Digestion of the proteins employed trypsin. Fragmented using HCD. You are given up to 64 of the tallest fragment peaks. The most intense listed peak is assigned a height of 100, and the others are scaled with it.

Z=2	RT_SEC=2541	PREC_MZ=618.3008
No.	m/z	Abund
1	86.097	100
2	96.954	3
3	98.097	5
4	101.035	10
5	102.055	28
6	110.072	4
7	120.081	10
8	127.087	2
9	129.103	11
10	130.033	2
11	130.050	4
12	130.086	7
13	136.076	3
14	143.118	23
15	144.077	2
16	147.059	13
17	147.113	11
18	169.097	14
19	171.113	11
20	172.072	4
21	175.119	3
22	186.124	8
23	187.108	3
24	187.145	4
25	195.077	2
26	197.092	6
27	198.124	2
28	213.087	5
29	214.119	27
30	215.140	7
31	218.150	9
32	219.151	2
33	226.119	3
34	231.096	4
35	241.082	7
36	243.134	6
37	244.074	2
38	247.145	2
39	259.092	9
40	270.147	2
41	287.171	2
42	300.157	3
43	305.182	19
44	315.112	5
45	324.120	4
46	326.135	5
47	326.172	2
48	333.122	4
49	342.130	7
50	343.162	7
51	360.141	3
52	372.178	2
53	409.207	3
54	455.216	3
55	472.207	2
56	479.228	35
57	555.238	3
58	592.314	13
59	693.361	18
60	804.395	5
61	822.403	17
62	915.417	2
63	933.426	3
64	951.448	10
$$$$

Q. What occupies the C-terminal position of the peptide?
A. Lysine, written K.

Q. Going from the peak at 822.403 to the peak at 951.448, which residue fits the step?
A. The two peaks differ by 129.045; this matches glutamate (E), residue mass 129.043.

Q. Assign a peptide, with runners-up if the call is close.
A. NGLEETIC[+71.0371]SAK (confidence 90%)

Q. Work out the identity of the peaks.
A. 86.097 (imm L/I) | 479.228 (y4) | 102.055 (imm E) | 143.118 (int(GL-CO)) | 305.182 (y3) | 693.361 (y6) | 822.403 (y7) | 592.314 (y5) | 147.113 (y1) | 171.113 (int(GL)) | 129.103 (y1-H2O) | 951.448 (y8) | 218.150 (y2) | 259.092 (int(EE)) | 215.140 (int(TI)) | 130.086 (y1-NH3) | 342.130 (int(EET-H2O)) | 241.082 (int(EE-H2O)) | 243.134 (int(LE)) | 213.087 (int(ET-H2O)) | 315.112 (int(C[+71.0371]SA-H2O)) | 804.395 (y7-H2O) | 333.122 (int(C[+71.0371]SA)) | 231.096 (int(ET)) | 187.145 (int(TI-CO)) | 172.072 (b2) | 933.426 (y8-H2O) | 360.141 (int(EET)) | 300.157 (int(GLE)) | 144.077 (a2) | 287.171 (y3-H2O) | 372.178 (int(LEE))